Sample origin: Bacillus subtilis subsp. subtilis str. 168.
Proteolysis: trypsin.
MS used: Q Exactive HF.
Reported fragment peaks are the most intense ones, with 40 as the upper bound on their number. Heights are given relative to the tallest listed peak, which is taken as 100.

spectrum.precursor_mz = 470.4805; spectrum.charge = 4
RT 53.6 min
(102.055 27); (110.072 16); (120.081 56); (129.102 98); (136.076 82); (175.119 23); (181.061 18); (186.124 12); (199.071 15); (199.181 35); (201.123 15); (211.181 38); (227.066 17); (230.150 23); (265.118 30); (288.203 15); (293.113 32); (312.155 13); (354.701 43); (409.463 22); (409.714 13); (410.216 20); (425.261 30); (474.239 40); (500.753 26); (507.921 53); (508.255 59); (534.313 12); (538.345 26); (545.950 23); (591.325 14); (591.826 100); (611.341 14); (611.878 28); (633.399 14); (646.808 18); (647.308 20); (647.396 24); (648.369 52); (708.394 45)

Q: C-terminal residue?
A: The residue is arginine (R).

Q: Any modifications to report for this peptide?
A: No modification to report.

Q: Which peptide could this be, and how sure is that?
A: EDITKYEYEPWHLR (confidence 99%)

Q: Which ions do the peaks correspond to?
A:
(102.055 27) [a1]; (110.072 16) [immonium H]; (120.081 56) [n/a]; (129.102 98) [n/a]; (136.076 82) [immonium Y]; (175.119 23) [y1]; (181.061 18) [n/a]; (186.124 12) [n/a]; (199.071 15) [n/a]; (199.181 35) [n/a]; (201.123 15) [n/a]; (211.181 38) [n/a]; (227.066 17) [b2-H2O]; (230.150 23) [n/a]; (265.118 30) [n/a]; (288.203 15) [y2]; (293.113 32) [n/a]; (312.155 13) [n/a]; (354.701 43) [y5++]; (409.463 22) [y12++++]; (409.714 13) [y12++++ 13C]; (410.216 20) [y6-H2O++]; (425.261 30) [y3]; (474.239 40) [y10+++]; (500.753 26) [y7++]; (507.921 53) [y11+++]; (508.255 59) [y11+++ 13C]; (534.313 12) [n/a]; (538.345 26) [n/a]; (545.950 23) [n/a]; (591.325 14) [n/a]; (591.826 100) [n/a]; (611.341 14) [y4]; (611.878 28) [n/a]; (633.399 14) [n/a]; (646.808 18) [y9++]; (647.308 20) [y9++ 13C]; (647.396 24) [n/a]; (648.369 52) [n/a]; (708.394 45) [y5]